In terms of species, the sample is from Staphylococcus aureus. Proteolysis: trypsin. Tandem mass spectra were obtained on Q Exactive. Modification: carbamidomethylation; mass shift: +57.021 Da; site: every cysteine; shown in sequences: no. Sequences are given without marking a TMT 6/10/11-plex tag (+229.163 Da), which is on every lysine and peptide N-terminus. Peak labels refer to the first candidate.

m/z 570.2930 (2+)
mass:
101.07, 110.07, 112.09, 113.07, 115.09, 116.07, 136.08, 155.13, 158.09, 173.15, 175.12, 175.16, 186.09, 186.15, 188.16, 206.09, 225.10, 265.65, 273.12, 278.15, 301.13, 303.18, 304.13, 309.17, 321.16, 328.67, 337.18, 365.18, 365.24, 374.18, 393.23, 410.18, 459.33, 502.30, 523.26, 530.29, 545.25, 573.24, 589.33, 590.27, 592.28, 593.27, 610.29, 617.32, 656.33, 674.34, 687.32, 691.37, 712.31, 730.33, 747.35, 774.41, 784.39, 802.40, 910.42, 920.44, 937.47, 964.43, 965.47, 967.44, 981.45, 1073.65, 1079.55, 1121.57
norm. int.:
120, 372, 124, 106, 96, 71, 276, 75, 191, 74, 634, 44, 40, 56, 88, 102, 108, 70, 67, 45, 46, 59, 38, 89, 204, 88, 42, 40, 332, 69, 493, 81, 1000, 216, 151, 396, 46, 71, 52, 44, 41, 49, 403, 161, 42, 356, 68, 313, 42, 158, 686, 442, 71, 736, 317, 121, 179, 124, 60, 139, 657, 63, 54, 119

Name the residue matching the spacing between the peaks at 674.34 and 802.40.
The residue matching the gap of 128.06 is glutamine (Q), residue mass 128.06.

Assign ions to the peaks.
175.12 y1, 523.26 y4, 610.29 y5, 747.35 y6, 374.18 y6 2+, 393.23 b1, 530.29 b2, 617.32 b3, 674.34 b4, 802.40 b5, 965.47 b6, 158.09 y1-NH3, 321.16 y2-NH3, 592.28 y5-H2O, 593.27 y5-NH3, 730.33 y6-NH3, 365.18 y6-H2O 2+, 656.33 b4-H2O, 328.67 b4-H2O 2+, 784.39 b5-H2O, 365.24 a1, 502.30 a2, 589.33 a3, 774.41 a5, 937.47 a6, 186.09 int(GQ), 225.10 int(HS), 273.12 int(SGQ), 410.18 int(HSGQ), 101.07 imm(Q), 110.07 imm(H), 112.09 imm(R-NH3), 136.08 imm(Y)

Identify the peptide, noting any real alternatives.
YHSGQYR
Reliability: firm
Could also be: none in contention

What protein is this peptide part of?
Aminodeoxychorismate lyase (EIH03_06400, A0AB37XVL4), residues 51 to 57; number of other genes with the same peptide: 12.

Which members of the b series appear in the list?
b1, b2, b3, b4, b5 and b6.